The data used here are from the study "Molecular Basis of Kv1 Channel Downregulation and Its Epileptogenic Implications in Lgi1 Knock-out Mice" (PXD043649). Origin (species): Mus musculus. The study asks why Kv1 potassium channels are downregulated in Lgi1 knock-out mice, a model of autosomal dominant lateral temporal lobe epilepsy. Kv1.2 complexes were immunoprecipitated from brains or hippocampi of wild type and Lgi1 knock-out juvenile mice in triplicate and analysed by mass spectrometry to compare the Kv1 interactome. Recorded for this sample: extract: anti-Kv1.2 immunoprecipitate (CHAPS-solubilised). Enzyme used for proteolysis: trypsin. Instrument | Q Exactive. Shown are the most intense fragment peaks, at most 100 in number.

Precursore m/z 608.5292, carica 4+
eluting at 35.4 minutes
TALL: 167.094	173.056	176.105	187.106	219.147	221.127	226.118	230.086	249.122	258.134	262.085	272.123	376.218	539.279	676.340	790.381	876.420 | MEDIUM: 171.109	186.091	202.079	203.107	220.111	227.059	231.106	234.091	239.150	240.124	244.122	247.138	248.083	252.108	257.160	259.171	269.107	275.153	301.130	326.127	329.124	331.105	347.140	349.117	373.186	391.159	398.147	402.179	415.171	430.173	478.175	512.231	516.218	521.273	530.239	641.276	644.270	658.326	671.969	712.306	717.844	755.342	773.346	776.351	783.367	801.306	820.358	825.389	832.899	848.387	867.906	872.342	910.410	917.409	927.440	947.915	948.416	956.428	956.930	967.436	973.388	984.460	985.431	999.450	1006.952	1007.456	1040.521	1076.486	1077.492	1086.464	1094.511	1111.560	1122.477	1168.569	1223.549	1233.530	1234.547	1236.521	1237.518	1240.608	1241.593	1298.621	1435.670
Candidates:
1. GDVFTC[Carbamidomethyl]SVMH[Carbamidomethyl]EALHNHYTQK 75%
2. GDVFTC[Carbamidomethyl]SVMHE[Carbamidomethyl]ALHNHYTQK 10%
These differ only in where the modification sits.
Neutral mass: 2430.088 Da
Marked peaks under the best match: 376.218 y3, 539.279 y4, 676.340 y5, 226.118 y5 3+, 790.381 y6, 927.440 y7, 1040.521 y8, 1111.560 y9, 1240.608 y10, 717.844 y11 2+, 783.367 y12 2+, 832.899 y13 2+, 876.420 y14 2+, 956.428 y15 2+, 1006.952 y16 2+, 173.056 b2, 272.123 b3, 257.160 y2-H2O, 521.273 y4-H2O, 658.326 y5-H2O, 910.410 y7-NH3, 867.906 y14-NH3 2+, 947.915 y15-NH3 2+, 329.124 internal-C[Carbamidomethyl]SV-H2O, 331.105 internal-TC[Carbamidomethyl]S-H2O, 347.140 internal-C[Carbamidomethyl]SV, 349.117 internal-TC[Carbamidomethyl]S, 402.179 internal-HYT, 415.171 internal-NHY, 478.175 internal-C[Carbamidomethyl]SVM, 516.218 internal-NHYT, 948.416 y15-NH3 2+ M+1, 956.930 y15 2+ M+1, 1007.456 y16 2+ M+1